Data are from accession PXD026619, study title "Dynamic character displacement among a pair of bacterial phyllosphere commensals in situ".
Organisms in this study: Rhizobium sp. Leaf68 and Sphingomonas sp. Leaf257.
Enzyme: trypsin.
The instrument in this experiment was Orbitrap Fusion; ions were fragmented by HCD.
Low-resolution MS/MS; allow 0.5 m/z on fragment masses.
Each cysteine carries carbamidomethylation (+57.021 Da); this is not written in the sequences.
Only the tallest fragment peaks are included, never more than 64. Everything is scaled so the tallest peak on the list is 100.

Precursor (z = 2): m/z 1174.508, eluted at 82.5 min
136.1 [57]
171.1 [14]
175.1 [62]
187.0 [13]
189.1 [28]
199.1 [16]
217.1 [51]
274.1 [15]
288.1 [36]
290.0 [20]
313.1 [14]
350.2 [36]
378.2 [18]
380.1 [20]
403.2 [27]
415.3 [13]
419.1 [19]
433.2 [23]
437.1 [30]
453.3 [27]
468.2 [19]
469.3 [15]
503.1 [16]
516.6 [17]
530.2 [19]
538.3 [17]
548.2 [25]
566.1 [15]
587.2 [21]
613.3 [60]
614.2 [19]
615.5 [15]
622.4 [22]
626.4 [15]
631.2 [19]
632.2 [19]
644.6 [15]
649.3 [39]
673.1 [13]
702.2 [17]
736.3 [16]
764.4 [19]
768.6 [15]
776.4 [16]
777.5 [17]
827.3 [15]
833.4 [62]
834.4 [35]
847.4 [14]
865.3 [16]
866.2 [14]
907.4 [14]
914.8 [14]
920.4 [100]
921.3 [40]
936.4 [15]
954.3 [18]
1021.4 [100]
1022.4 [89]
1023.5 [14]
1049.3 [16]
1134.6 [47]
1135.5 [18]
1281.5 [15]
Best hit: SEYGETSEALFLTSGYCYDR
Match probability: 0.99
Formula: C102H146N24O38S
Calculated monoisotopic mass: 2346.9951 Da
Intensity explained: 60%
Bond coverage: 15 of 19
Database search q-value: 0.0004
Measured neutral mass: 2347.001 Da
Order not shown by the fragments: S1-E2, T6-A9
Marked peaks: imm(Y) (136.1) | y1 (175.1) | a2 (189.1) | b2-H2O (199.1) | b2 (217.1) | y2 (290.0) | b3 (380.1) | b4-H2O (419.1) | b4 (437.1) | y3 (453.3) | a5 (538.3) | b5-H2O (548.2) | b5 (566.1) | y4 (613.3) | y4 M+1 (614.2) | b6-H2O (649.3) | b7-H2O (736.3) | y5 (776.4) | y6 (833.4) | y6 M+1 (834.4) | b8-H2O (865.3) | y7 (920.4) | y7 M+1 (921.3) | b9-H2O (936.4) | b9 (954.3) | y8 (1021.4) | b10-H2O (1049.3) | y9 (1134.6) | y9 M+1 (1135.5) | y10 (1281.5)